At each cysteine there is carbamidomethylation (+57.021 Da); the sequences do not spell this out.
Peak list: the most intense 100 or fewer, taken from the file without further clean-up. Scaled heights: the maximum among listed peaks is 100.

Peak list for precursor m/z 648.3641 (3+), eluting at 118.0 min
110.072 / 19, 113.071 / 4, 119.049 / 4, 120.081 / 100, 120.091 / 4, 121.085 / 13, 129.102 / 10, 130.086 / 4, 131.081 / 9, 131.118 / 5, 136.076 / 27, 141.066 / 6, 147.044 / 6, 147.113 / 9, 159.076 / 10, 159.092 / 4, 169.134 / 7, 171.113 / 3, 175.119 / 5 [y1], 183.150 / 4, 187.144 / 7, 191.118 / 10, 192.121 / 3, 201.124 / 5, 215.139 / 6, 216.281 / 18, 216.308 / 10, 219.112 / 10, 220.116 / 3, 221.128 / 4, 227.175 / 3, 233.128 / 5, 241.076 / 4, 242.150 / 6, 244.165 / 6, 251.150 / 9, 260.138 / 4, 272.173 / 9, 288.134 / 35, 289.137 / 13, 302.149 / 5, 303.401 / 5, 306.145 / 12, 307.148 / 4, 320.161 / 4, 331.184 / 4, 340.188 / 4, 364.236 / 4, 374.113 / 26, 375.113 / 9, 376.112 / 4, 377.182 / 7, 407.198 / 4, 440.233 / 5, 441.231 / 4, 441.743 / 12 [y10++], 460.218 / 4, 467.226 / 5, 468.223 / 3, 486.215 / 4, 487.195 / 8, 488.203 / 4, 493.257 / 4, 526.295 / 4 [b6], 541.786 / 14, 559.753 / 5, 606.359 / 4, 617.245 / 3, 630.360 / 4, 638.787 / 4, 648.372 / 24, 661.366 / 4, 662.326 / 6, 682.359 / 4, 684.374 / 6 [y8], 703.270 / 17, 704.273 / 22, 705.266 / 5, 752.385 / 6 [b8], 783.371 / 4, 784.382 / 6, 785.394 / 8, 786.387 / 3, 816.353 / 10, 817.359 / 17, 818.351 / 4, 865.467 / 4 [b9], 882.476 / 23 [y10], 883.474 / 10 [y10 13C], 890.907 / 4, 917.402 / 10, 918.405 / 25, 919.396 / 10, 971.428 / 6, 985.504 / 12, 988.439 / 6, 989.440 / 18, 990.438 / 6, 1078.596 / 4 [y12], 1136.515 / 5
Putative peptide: IVNGAAPELPVPTGGPAVGAR (25%)
Neutral mass: 1942.070 Da

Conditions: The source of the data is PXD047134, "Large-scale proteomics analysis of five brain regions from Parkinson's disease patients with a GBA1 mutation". Material from Homo sapiens was analysed. Digestion of the proteins employed trypsin. For these measurements the instrument was Q Exactive HF and fragmentation was done by HCD.